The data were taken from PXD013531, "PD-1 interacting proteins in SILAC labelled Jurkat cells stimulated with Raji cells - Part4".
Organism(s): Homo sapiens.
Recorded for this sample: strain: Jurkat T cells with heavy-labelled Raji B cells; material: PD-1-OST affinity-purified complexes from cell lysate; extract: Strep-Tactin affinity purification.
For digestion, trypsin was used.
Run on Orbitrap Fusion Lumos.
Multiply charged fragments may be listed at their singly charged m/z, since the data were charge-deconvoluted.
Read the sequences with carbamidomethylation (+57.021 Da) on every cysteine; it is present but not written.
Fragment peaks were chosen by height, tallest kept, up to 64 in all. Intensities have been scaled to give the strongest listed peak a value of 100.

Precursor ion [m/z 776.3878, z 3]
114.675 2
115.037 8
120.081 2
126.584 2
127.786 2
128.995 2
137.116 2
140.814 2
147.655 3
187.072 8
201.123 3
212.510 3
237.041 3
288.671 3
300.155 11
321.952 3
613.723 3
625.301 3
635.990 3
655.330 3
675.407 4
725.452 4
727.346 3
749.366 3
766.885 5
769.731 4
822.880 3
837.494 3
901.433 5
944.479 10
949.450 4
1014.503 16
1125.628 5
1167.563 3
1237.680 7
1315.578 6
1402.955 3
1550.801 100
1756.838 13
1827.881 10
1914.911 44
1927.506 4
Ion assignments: 137.116 [y1-H2O] | 187.072 [b2] | 300.155 [b3] | 949.450 [y16-NH3++] | 1014.503 [y17++] | 1315.578 [y10] | 1756.838 [y14] | 1827.881 [y15] | 1914.911 [y16]
Candidate: DALLSALSIQNYHLECNETK[Label:13C(6)15N(2)] [high]
Modified residues: a heavy SILAC label on K20 | Chemical formula: C93[13C]6H159N25[15N]2O35S | Monoisotopic mass: 2326.1355 Da | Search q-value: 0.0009 | Source protein: Spectrin beta chain, non-erythrocytic 1 (SPTBN1, Q01082) | Residues: 949-968 | Taxon: Homo sapiens | Stretches of unproven order: D1-A2, L7-Q10, N11-K20